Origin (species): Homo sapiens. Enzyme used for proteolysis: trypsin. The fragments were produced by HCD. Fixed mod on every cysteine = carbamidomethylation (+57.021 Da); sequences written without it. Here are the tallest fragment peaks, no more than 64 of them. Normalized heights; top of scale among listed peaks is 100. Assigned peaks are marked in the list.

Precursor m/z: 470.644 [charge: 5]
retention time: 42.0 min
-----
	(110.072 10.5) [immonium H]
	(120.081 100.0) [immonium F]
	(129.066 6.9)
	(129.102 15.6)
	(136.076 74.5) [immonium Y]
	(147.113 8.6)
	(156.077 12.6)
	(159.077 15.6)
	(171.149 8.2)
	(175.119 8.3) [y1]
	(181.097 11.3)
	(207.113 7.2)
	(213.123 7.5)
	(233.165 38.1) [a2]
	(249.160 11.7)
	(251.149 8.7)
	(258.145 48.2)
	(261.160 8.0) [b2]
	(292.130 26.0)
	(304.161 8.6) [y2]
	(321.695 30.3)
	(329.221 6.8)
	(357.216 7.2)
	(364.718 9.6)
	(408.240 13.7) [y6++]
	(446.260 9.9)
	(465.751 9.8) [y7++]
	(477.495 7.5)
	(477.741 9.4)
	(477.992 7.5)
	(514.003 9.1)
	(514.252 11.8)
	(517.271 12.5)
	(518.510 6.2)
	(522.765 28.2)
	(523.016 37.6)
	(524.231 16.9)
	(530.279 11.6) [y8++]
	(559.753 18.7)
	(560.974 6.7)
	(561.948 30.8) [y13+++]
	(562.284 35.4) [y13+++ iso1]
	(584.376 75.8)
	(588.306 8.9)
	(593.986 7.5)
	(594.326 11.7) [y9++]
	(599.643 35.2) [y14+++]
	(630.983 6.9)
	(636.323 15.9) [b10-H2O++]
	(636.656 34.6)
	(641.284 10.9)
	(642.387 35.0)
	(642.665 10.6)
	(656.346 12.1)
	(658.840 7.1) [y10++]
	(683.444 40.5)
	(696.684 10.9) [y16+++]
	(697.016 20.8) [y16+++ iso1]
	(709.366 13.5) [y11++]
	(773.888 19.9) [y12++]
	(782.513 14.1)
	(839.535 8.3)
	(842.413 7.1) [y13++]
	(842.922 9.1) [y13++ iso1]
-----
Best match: FLYQLHETEKEDLIREER via the M+1 peak
Estimated confidence: 90%
Elemental formula: C104H162N28O34; Theoretical neutral mass: 2347.1808 Da; Cleavages seen: 12 of 17; Protein: U5 small nuclear ribonucleoprotein 200 kDa helicase (SNRNP200, O75643); Residues: 359-376; Neutral mass: 2348.184 Da (M+1 peak)